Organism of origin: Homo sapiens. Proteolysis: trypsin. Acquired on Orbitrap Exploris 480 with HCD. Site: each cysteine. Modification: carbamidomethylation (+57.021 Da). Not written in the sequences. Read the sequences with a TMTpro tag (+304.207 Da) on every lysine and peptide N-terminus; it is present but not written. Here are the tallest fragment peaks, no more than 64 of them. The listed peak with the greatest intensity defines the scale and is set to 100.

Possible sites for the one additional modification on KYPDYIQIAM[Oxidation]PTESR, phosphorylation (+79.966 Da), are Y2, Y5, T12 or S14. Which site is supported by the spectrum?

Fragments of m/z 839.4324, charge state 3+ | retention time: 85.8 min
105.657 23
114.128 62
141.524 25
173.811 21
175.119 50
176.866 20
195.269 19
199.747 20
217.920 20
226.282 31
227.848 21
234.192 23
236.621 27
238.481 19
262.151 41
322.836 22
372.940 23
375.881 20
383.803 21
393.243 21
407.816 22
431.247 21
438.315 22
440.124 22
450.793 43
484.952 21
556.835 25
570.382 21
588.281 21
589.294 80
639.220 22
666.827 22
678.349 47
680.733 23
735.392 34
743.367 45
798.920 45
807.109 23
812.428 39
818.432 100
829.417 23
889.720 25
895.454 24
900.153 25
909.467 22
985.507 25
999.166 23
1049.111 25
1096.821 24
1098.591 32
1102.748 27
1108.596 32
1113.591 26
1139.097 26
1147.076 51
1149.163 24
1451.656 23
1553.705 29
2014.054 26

When tested against b2^2+ at 450.793 and b4^2+ at 556.835, the placement at Y5 holds and the placement at Y2 does not. Placement on Y5 fits y5 at 589.294, b5^2+ at 678.349 and b7^2+ at 798.920; placement on T12 does not. The ion evidence from y5 at 589.294, b5^2+ at 678.349 and b7^2+ at 798.920 matches a modified Y5 and not a modification on S14. Y5 is the modified position, so the peptide reads KYPDY[Phospho]IQIAM[Oxidation]PTESR.

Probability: 0.99
Peak labels: 175.12 = y1 | 262.15 = y2 | 589.29 = y5 | 450.79 = b2^2+ | 556.84 = b4^2+ | 678.35 = b5^2+ | 798.92 = b7^2+ | 743.37 = y7-64